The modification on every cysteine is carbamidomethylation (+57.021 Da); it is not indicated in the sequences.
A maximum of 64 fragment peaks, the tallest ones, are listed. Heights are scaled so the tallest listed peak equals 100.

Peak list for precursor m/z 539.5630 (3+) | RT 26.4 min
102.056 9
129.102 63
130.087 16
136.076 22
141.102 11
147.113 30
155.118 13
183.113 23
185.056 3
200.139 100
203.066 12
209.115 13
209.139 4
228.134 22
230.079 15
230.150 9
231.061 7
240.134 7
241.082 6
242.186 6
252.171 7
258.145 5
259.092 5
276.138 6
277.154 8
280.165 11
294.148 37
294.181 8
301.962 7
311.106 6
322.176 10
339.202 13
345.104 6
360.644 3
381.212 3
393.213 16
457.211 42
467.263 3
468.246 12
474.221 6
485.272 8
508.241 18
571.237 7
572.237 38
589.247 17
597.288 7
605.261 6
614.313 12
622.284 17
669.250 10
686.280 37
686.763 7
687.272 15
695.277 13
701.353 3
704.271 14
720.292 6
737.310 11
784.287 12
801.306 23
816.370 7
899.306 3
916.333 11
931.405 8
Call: NLKEESDDNDYM(ox)K [confident]
Mods: oxidation on M12
Error: -0.0 ppm
Intensity explained: 79%
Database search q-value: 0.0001
Residues the ladder does not order: N1-L2, K3-E4
Assignments:
mz,ion
200.14,a2
129.10,y1-H2O
457.21,y3
572.24,y4
686.28,y5
294.15,y2
147.11,y1
801.31,y6
136.08,immonium Y
228.13,b2
508.24,y4-CH4SO
622.28,y5-CH4SO
130.09,y1-NH3
393.21,y3-CH4SO
230.08,int. DN
339.20,b3-NH3
695.28,y11^2+
468.25,b4-NH3
784.29,y6-NH3
203.07,int. SD
614.31,b5
916.33,y7
737.31,y6-CH4SO
669.25,y5-NH3
230.15,y2-CH4SO
102.06,immonium E
931.41,b8
485.27,b4
231.06,int. DD
816.37,b7
597.29,b5-NH3
686.76,y11-NH3^2+
240.13,int. KE-H2O
241.08,int. EE-H2O
345.10,int. DDN
311.11,int. YM(ox)
276.14,y2-H2O
474.22,int. KEES
242.19,int. LK
259.09,int. EE
258.15,int. KE
899.31,y7-NH3
185.06,int. SD-H2O
467.26,b4-H2O

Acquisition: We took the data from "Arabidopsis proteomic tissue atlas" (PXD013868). This sample is of Arabidopsis thaliana origin. Conditions of this sample: strain: Columbia-0; genotype: wild type. Proteins were digested with trypsin. Mass spectrometer: Q Exactive HF. Fragmentation method: HCD.